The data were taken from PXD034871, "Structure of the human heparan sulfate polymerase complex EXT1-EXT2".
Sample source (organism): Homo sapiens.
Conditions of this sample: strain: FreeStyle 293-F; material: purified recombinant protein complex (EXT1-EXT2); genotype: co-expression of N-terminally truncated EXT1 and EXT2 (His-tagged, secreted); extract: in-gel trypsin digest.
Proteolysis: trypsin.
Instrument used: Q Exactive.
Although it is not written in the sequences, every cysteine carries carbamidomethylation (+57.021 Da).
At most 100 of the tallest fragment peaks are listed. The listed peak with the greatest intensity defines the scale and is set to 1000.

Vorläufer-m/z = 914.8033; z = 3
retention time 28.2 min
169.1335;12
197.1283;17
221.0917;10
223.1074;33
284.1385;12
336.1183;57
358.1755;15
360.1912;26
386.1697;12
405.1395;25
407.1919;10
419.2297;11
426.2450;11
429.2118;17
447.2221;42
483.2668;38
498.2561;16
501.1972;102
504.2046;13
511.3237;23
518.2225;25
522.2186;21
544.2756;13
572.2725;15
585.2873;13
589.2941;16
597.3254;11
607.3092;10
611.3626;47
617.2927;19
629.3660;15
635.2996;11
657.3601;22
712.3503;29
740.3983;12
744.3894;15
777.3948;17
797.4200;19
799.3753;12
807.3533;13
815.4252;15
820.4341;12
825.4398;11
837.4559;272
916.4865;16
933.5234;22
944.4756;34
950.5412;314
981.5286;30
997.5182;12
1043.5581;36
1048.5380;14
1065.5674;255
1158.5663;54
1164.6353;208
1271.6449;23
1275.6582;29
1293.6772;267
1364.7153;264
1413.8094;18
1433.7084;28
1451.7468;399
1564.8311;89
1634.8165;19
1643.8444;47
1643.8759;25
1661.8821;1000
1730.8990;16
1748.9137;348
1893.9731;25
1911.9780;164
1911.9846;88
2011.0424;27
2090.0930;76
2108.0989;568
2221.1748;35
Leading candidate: GYDVSIPVYSPLSAEVDLPEKGPGPR
Conf.: secure
Modified residues: none; Molecular formula: C124H192N30O40; Calculated mass: 2741.3912 Da; Error: -1.1 ppm; Taxon: Homo sapiens; Order taken from the database: G1-Y2, V4-S5, P23-R26
Fragment matches:
y16	1661.88
y20	2108.10
y14	1451.75
y17	1748.91
y9	950.54
y8	837.46
y12	1293.68
y13	1364.72
y10	1065.57
y11	1164.64
y18	1911.98
y15	1564.83
y20-18	2090.09
b3	336.12
y6	611.36
internal-PVYS	447.22
y5	483.27
y21	2221.17
y12-18	1275.66
y19	2011.04
internal-PVY	360.19
y16-18	1643.88
y18-18	1893.97
internal-PVYSPL	657.36
b5	522.22
b6-18	617.29
internal-PV	197.13
internal-PLSAE	498.26
y17-18	1730.90
y10-17	1048.54
internal-PVYSP	544.28
b5-18	504.20
y19-17^2	997.52
y7	740.40
internal-PV-28	169.13
y8-17	820.43
internal-PLSAEV	597.33
b6	635.30
y8^2	419.23
y4	426.25
b2	221.09
a6	607.31